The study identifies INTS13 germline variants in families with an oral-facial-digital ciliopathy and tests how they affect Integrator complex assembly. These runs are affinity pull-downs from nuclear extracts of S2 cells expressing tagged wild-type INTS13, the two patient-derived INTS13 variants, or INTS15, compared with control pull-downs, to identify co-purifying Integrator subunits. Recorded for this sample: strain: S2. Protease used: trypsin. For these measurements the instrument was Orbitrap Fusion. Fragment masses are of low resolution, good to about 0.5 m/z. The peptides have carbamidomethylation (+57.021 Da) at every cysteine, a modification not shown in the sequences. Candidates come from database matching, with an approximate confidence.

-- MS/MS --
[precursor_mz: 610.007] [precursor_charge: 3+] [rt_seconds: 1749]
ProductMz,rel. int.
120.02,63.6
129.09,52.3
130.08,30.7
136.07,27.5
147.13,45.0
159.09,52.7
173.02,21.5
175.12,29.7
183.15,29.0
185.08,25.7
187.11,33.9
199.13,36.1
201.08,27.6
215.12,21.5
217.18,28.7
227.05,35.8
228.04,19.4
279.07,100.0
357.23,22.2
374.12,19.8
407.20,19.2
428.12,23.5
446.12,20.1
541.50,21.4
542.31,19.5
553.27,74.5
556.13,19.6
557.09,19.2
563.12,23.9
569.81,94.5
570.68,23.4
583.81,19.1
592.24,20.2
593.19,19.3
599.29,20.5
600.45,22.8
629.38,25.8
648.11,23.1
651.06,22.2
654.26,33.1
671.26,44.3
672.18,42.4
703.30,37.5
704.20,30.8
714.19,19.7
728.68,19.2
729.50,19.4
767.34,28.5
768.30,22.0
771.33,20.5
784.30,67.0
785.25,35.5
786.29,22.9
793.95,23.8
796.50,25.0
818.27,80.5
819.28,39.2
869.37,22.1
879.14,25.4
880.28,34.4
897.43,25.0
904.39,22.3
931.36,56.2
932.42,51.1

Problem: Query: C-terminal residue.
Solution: Lysine (K).

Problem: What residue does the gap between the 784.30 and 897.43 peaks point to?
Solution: Gap of 113.13 observed, consistent with residue mass 113.08 for leucine or isoleucine (L/I).

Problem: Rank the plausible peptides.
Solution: DLKAENLLLDSELNIK (very strong)

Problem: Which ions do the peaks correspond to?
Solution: 279.07 = b5^2 | 818.27 = y7 | 784.30 = b7 | 931.36 = y8 | 129.09 = y1-H2O | 147.13 = y1 | 671.26 = b6 or b12^2 | 819.28 = y7 isotope | 703.30 = y6 | 785.25 = b7 isotope | 654.26 = b6-NH3 | 767.34 = b7-NH3 | 201.08 = a2 | 897.43 = b8 | 563.12 = b10^2 | 428.12 = b4 | 599.29 = y5-NH3 | 374.12 = y3